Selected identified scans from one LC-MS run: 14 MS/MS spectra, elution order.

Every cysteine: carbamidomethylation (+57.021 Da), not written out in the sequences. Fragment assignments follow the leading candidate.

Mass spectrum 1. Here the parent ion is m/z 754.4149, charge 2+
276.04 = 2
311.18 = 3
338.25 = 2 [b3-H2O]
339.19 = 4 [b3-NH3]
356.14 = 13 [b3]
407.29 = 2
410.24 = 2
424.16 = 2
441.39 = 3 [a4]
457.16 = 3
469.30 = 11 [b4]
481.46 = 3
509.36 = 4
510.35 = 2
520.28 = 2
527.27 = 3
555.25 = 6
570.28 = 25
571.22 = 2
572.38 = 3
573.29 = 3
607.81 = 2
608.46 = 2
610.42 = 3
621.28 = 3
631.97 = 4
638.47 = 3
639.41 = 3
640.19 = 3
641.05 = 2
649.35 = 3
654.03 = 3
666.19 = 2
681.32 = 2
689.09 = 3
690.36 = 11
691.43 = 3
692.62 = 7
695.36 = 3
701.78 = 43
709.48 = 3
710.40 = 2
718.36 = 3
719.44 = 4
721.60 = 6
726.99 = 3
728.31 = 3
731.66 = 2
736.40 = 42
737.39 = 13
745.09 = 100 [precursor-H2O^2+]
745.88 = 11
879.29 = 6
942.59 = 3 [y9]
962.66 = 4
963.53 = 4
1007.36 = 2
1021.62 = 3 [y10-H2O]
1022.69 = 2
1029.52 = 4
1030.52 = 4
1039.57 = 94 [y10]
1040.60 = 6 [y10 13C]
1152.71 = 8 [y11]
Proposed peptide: LNQIPSNSHVSLAK
Confidence in the match: high, 90%
Matched intensity: 46% | Bonds covered: 3 of 13 | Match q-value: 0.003 | From protein: Deferrochelatase (efeB, P39597) | Measured neutral mass: 1506.815 Da

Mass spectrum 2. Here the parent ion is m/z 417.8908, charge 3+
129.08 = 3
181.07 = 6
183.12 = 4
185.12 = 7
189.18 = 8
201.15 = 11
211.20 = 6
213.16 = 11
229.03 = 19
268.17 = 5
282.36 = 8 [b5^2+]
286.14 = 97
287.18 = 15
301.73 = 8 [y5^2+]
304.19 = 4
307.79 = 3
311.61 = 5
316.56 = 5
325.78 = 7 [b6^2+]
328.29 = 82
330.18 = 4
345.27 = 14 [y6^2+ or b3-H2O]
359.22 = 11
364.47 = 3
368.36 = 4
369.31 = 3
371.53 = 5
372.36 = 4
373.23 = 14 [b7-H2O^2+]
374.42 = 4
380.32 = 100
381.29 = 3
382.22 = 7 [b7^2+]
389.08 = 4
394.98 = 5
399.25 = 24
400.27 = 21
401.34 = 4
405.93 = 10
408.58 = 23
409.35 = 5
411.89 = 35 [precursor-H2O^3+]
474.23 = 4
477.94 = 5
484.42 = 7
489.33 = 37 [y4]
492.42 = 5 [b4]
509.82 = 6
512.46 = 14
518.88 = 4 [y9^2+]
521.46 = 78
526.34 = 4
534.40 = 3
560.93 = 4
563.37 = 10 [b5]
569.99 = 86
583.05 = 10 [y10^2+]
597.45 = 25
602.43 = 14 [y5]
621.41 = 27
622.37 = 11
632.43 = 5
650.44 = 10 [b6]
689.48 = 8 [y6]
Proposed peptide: SKFEASIDNLK
Confidence in the match: very high, 99%
Matched intensity: 19% | Bonds covered: 6 of 10 | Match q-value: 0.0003 | From protein: Uncharacterized protein YslB (yslB, P42955) | Measured neutral mass: 1250.651 Da

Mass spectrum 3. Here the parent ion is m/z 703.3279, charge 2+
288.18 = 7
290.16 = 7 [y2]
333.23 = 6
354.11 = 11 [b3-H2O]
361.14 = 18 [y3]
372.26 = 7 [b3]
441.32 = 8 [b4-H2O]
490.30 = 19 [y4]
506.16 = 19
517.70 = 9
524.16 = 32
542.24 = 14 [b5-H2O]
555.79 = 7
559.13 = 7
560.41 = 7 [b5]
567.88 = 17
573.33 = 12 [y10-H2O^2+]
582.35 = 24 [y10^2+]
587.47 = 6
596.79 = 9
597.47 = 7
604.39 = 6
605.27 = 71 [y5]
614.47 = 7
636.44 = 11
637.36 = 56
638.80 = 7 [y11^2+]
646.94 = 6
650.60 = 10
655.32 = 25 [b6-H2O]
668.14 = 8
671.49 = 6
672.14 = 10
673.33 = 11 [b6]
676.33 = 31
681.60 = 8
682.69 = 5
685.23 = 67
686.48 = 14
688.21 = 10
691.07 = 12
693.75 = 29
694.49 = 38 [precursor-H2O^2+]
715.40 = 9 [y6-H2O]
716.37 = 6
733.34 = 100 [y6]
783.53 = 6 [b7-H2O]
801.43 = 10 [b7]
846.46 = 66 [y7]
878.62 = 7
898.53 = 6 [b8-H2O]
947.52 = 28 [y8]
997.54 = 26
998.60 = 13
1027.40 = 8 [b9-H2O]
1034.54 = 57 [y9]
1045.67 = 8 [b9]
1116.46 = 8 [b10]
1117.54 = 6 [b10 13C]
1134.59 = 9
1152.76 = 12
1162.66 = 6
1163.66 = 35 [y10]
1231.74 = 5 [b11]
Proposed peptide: EIESTLQDEADR
Confidence in the match: very high, 99%
Matched intensity: 56% | Bonds covered: 11 of 11 | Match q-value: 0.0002 | From protein: Uncharacterized protein YccF (yccF, O34478) | Measured neutral mass: 1404.641 Da

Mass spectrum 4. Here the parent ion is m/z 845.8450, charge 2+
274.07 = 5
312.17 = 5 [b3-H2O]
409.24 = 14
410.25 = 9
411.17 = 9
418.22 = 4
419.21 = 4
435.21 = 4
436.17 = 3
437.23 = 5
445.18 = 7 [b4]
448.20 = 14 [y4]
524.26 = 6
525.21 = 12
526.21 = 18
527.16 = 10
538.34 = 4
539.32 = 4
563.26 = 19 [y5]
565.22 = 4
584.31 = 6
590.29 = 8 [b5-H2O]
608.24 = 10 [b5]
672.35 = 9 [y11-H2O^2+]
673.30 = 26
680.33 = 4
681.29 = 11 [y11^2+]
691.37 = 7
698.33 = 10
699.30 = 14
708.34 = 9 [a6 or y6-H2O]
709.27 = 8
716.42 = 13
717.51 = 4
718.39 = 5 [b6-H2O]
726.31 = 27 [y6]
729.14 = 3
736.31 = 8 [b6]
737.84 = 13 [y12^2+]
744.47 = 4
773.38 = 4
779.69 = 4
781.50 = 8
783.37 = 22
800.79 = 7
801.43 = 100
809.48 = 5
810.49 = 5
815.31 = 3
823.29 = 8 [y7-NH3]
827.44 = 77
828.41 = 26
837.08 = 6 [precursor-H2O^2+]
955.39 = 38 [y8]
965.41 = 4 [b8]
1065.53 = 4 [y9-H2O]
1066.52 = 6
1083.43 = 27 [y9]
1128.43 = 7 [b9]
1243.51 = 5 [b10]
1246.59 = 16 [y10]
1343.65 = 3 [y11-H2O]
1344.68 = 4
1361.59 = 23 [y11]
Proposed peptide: DTIDYQDNYDGSER
Confidence in the match: very high, 99%
Matched intensity: 37% | Bonds covered: 8 of 13 | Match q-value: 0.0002 | From protein: DNA gyrase subunit A (gyrA, P05653) | Measured neutral mass: 1689.675 Da

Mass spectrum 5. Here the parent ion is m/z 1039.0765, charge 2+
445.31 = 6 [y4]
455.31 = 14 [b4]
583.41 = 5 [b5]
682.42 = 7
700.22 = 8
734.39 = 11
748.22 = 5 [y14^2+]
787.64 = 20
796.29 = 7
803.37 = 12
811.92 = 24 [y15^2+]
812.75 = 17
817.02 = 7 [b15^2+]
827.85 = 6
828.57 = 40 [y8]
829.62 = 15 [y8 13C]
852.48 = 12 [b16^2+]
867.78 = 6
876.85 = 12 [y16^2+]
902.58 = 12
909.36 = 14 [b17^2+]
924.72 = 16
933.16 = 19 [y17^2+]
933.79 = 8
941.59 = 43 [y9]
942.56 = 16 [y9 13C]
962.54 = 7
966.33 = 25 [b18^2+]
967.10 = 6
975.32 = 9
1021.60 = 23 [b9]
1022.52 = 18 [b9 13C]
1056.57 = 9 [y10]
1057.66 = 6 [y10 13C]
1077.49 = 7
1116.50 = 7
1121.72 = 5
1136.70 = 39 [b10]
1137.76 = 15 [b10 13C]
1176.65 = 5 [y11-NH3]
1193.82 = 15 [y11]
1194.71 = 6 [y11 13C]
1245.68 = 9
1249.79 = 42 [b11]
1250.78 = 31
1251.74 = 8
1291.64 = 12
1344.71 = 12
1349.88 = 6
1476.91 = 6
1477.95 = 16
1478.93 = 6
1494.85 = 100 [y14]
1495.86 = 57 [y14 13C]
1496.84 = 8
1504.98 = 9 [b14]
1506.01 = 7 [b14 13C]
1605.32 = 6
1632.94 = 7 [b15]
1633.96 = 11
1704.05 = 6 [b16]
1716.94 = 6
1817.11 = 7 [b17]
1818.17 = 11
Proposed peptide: LVIEKPFGHDLPSAQALNK
Confidence in the match: very high, 99%
Matched intensity: 67% | Bonds covered: 13 of 18 | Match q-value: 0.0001 | From protein: Glucose-6-phosphate 1-dehydrogenase (zwf, P54547) | Measured neutral mass: 2076.138 Da

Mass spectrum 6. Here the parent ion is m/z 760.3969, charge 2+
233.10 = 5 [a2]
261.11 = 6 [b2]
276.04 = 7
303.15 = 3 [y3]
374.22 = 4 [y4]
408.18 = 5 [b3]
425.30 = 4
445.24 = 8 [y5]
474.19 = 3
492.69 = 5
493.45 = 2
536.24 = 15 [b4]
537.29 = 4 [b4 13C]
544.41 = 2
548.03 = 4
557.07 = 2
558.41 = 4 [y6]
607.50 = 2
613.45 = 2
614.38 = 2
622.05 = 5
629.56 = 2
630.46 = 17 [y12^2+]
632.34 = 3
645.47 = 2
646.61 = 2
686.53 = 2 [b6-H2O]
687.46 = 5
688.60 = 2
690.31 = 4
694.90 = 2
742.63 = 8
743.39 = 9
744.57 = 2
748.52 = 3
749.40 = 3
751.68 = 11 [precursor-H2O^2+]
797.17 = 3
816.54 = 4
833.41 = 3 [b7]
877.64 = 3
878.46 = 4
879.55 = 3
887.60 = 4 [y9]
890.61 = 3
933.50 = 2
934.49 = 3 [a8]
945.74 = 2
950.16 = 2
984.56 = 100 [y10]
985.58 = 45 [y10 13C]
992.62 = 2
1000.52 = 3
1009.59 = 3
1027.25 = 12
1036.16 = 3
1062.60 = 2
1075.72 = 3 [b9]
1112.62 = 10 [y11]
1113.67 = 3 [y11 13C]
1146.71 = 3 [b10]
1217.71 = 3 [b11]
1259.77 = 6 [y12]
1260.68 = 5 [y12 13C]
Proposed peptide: FIFQPAEEIAAGAR
Confidence in the match: very high, 99%
Matched intensity: 66% | Bonds covered: 9 of 13 | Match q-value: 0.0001 | From protein: N-acetylcysteine deacetylase (scmP, P54955) | Measured neutral mass: 1518.779 Da

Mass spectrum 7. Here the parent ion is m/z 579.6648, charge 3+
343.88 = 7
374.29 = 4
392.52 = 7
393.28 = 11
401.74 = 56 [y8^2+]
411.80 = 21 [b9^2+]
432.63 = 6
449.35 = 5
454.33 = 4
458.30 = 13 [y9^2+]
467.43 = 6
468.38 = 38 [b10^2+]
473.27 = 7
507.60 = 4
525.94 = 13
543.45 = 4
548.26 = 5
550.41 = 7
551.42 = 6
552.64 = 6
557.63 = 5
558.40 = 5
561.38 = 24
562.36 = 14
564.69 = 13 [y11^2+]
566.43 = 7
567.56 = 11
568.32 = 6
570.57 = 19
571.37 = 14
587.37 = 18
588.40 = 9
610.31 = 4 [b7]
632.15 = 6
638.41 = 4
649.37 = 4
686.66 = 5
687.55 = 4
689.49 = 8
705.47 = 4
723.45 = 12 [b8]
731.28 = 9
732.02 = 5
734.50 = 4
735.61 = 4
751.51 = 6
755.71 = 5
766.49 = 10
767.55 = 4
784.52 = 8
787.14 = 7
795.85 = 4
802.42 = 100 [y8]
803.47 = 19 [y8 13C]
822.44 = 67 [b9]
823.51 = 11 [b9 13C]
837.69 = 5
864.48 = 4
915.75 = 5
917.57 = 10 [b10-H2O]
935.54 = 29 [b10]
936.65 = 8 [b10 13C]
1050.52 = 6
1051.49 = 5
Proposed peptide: IGGPADVLVIPSSVDAVK
Confidence in the match: high, 90%
Matched intensity: 53% | Bonds covered: 4 of 17 | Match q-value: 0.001 | From protein: UDP-N-acetylenolpyruvoylglucosamine reductase (murB, P18579) | Measured neutral mass: 1735.973 Da

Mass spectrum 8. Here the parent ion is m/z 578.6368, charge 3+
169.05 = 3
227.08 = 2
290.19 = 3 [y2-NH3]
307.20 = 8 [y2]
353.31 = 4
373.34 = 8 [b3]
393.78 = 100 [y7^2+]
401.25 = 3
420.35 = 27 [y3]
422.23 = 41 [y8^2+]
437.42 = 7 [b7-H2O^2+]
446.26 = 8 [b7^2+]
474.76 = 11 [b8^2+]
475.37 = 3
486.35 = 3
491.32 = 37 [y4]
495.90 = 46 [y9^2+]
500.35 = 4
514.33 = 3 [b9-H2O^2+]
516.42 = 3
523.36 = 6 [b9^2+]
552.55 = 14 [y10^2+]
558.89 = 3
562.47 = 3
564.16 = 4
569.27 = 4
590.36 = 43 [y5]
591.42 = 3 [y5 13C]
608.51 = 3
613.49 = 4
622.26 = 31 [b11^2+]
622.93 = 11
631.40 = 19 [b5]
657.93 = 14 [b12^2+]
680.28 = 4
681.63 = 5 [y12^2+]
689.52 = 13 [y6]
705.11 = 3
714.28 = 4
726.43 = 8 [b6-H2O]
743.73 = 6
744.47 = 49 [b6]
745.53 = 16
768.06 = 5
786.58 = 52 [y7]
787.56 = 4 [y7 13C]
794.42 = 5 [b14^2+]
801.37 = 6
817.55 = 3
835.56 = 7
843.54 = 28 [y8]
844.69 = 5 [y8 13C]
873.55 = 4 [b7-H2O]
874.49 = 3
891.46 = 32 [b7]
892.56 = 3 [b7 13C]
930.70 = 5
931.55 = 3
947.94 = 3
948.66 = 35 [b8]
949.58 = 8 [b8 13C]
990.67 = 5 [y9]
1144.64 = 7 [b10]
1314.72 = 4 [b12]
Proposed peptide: LMQEEIFGPVVAICK
Confidence in the match: very high, 99%
Matched intensity: 85% | Bonds covered: 11 of 14 | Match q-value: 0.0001 | From protein: 1-pyrroline-5-carboxylate dehydrogenase (rocA, P39634) | Measured neutral mass: 1732.889 Da

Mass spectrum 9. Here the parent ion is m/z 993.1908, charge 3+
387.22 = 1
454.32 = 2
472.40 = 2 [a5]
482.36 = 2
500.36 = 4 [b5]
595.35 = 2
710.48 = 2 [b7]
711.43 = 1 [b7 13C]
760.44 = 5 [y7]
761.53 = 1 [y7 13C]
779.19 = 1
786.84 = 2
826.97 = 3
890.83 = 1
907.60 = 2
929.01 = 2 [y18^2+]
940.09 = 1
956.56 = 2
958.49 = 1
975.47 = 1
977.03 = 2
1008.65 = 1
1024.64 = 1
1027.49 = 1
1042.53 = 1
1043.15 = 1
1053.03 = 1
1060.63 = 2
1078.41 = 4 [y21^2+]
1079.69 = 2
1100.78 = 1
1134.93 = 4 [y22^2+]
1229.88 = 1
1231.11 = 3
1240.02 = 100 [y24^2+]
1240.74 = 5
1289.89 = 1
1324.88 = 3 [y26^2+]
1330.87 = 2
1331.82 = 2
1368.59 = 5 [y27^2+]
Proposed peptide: ELSGIPIIANINAGHTSPIATFPIGGTCR
Confidence in the match: high, 90%
Matched intensity: 74% | Bonds covered: 7 of 28 | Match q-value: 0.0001 | From protein: Putative carboxypeptidase YocD (yocD, O35046) | Measured neutral mass: 2976.551 Da

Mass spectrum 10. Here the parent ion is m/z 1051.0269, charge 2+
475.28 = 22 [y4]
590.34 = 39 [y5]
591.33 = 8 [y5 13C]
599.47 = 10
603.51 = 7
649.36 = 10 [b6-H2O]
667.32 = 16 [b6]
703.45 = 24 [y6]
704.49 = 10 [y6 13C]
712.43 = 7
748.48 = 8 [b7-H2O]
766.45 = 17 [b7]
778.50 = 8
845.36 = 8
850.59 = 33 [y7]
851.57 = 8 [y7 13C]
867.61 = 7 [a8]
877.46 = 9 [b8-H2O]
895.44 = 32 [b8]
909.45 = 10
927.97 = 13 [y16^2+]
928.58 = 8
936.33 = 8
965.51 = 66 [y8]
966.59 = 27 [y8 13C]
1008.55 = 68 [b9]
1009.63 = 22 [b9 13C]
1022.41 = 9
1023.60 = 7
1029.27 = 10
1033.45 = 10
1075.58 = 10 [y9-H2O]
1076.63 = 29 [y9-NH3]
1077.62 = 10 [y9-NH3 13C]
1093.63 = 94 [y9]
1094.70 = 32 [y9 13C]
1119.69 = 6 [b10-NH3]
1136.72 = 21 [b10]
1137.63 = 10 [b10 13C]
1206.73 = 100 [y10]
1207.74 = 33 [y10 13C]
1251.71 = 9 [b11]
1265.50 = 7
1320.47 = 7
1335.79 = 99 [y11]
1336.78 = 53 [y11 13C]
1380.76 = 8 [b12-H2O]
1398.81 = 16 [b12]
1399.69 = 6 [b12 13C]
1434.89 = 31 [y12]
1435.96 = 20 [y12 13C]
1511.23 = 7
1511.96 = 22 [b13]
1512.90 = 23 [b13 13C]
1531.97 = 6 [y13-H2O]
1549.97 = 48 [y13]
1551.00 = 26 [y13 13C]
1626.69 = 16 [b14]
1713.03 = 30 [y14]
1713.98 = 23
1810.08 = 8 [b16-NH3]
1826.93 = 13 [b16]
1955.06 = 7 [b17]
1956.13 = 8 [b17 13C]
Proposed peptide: FVAAYDVEIQDFIDSIQK
Confidence in the match: very high, 99%
Matched intensity: 89% | Bonds covered: 14 of 17 | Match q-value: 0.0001 | From protein: Inositol 2-dehydrogenase/D-chiro-inositol 3-dehydrogenase (iolG, P26935) | Measured neutral mass: 2100.039 Da

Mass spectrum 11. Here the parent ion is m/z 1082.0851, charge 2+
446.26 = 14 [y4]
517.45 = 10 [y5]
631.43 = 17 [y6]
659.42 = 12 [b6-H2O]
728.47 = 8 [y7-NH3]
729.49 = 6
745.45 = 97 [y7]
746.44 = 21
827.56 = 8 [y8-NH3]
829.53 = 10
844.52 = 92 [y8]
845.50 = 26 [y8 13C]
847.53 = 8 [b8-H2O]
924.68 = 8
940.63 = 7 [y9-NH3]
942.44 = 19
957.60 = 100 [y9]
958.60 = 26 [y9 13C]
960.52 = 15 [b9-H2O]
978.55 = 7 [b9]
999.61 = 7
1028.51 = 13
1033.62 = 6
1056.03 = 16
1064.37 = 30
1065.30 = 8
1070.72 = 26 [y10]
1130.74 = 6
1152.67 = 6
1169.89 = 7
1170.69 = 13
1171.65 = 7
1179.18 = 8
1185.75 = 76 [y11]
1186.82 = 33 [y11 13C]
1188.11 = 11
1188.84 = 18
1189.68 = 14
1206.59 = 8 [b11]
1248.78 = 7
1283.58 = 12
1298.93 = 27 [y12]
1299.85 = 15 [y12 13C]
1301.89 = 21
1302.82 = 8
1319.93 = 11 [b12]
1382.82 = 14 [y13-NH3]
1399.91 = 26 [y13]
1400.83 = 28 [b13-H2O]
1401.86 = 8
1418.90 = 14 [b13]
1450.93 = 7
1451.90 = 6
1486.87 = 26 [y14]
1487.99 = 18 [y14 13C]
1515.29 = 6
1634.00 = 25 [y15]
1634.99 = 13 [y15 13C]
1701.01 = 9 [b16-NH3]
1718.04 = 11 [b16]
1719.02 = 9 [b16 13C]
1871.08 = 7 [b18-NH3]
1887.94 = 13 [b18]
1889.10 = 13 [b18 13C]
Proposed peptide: ETLSVFSTIDILVNNAGITR
Confidence in the match: very high, 99%
Matched intensity: 74% | Bonds covered: 13 of 19 | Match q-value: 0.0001 | From protein: 3-oxoacyl-[acyl-carrier-protein] reductase FabG (fabG, P51831) | Measured neutral mass: 2162.156 Da

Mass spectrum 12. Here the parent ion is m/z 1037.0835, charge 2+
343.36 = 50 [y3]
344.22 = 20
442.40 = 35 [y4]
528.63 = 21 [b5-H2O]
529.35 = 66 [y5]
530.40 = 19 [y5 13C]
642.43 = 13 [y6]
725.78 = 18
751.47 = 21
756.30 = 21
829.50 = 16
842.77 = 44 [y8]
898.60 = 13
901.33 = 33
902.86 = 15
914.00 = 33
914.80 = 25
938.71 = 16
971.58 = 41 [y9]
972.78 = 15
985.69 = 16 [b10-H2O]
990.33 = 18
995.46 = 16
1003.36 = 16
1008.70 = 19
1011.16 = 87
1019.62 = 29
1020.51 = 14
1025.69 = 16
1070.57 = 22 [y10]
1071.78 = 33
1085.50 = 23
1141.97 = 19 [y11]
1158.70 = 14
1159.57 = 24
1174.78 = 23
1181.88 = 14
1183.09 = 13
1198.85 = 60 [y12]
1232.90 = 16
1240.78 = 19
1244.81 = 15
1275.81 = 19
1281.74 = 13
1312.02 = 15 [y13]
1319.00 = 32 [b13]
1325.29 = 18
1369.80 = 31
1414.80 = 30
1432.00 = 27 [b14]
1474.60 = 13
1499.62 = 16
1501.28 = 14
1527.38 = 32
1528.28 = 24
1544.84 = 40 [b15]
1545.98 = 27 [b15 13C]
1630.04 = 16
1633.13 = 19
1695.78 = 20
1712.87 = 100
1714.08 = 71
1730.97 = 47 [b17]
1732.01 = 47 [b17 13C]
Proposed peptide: LFTIAESLGAVESLISVPAR
Confidence in the match: very high, 99%
Matched intensity: 37% | Bonds covered: 11 of 19 | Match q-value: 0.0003 | From protein: Cystathionine gamma-lyase (mccB, O05394) | Measured neutral mass: 2072.152 Da

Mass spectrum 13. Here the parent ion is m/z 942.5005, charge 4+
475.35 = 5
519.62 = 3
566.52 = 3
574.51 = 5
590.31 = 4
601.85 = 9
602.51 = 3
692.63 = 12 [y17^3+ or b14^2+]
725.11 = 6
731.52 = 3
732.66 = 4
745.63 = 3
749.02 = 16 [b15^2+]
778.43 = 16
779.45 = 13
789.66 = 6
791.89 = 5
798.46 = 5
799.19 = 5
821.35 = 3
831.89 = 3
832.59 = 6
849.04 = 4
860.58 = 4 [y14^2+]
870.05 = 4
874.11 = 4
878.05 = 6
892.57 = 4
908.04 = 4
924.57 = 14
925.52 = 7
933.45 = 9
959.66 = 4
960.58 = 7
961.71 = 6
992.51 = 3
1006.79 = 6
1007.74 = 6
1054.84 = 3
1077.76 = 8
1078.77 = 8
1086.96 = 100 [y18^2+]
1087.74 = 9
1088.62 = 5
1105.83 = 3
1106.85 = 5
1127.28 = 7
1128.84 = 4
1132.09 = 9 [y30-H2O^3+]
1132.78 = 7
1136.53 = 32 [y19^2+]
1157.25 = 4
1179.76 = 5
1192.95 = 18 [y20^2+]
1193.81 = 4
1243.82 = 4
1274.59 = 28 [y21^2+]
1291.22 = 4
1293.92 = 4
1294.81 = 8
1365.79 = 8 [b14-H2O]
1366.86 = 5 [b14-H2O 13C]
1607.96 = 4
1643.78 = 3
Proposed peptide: AGNLYTQAASATAYLVPEILSIEEDKLQQFILEK
Confidence in the match: high, 90%
Matched intensity: 44% | Bonds covered: 5 of 33 | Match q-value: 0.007 | From protein: Oligopeptidase PepF (pepF, O31605) | Measured neutral mass: 3765.973 Da

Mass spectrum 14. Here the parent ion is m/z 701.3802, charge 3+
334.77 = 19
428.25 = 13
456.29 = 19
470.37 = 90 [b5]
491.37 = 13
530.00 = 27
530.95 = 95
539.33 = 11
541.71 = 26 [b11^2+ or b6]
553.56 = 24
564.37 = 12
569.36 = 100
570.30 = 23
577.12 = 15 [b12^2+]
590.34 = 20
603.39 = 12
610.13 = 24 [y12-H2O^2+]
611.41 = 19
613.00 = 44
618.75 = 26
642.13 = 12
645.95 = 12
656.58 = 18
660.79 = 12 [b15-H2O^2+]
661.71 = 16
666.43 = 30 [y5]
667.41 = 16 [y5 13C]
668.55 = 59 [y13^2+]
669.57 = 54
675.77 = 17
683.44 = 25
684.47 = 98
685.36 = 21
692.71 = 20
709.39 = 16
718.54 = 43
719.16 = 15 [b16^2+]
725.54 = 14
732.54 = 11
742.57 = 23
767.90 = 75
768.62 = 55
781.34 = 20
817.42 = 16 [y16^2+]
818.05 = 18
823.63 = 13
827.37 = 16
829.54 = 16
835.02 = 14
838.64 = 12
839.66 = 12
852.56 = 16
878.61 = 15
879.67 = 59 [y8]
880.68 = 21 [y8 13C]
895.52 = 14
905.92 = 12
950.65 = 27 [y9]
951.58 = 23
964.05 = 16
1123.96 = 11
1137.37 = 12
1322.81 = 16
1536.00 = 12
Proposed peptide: ALGVEALIVTNAAGGVNTEFR
Confidence in the match: high, 90%
Matched intensity: 24% | Bonds covered: 5 of 20 | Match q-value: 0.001 | From protein: Purine nucleoside phosphorylase 1 (punA, P46354) | Measured neutral mass: 2101.119 Da

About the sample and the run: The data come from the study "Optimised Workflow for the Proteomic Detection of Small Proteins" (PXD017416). The sample was taken from Bacillus subtilis subsp. subtilis str. 168. Recorded for this sample: strain: 168 trp+; material: cells; extract: trypsin digest; method: LTQ Orbitrap Elite, CID. Proteins were subjected to digestion with trypsin. Note that fragmentation was by CID. Low-resolution MS/MS; allow 0.5 m/z on fragment masses.